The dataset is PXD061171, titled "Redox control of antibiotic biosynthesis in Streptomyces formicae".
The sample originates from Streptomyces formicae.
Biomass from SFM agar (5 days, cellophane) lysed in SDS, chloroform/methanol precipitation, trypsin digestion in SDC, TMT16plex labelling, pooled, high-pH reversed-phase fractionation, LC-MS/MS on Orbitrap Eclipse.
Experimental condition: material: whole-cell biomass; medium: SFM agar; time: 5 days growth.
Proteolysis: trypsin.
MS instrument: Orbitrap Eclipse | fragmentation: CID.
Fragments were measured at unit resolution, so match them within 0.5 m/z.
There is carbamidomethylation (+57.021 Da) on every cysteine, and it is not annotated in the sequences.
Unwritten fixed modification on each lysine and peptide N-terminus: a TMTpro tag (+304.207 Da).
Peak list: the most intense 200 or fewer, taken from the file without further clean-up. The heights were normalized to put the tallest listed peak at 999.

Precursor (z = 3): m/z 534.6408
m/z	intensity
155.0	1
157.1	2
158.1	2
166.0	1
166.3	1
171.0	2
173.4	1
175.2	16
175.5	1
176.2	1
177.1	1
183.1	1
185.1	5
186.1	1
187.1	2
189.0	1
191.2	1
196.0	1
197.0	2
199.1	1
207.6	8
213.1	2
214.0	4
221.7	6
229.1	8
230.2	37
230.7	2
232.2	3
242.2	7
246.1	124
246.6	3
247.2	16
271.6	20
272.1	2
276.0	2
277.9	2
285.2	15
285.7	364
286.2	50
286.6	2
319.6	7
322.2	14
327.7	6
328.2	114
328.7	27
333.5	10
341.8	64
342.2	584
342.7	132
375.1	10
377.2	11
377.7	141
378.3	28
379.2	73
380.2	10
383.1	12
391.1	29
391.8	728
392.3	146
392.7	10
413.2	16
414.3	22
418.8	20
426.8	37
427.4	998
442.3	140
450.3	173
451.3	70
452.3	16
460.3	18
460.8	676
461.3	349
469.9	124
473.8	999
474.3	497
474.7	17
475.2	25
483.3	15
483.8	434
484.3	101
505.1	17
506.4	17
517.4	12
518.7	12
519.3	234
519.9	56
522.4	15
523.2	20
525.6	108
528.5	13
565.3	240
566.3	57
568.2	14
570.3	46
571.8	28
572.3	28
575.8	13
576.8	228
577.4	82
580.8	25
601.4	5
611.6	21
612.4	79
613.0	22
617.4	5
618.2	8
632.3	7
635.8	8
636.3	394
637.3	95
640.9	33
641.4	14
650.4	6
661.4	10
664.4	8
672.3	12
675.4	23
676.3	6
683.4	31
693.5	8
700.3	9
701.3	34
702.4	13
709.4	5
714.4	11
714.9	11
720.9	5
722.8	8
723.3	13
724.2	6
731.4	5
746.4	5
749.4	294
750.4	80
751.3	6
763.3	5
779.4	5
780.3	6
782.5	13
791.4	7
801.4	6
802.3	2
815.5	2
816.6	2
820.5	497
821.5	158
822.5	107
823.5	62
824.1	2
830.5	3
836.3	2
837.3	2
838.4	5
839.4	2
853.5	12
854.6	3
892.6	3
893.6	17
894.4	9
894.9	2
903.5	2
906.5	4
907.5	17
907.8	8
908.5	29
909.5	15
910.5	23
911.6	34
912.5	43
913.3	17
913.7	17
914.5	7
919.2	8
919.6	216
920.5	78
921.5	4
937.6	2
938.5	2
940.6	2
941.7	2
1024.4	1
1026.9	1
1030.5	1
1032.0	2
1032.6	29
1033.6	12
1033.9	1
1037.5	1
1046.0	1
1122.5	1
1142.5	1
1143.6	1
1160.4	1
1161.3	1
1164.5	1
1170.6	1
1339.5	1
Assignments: {"379.2": "y3+ +GFR", "450.3": "y4+ +A", "565.3": "y5+ +D", "636.3": "y6+ +A", "749.4": "y7+ +L", "820.5": "y8+ +A", "919.6": "y9+ +V", "1032.6": "y10+ +L", "580.8": "y11++ +Q", "442.3": "b1+ +H", "570.3": "b2+ +Q", "285.7": "b2++", "683.4": "b3+ +L", "342.2": "b3++", "391.8": "b4++ +V", "427.4": "b5++ +A", "483.8": "b6++ +L", "519.3": "b7++ +A", "576.8": "b8++ +D", "612.4": "b9++ +A", "640.9": "b10++ +G", "414.3": "a1+", "380.2": "y3+ M+1", "566.3": "y5+ M+1", "637.3": "y6+ M+1", "750.4": "y7+ M+1", "821.5": "y8+ M+1", "920.5": "y9+ M+1", "1033.6": "y10+ M+1"}
Leading candidate: HQLVALADAGFR - 0.99
PTMs: only the fixed ones; Precursor error: -0.3 ppm; Matched intensity: 54%; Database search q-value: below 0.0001; From protein: Epoxide hydrolase (KY5_4343c, A0A291QCD1); Protein positions: 60-71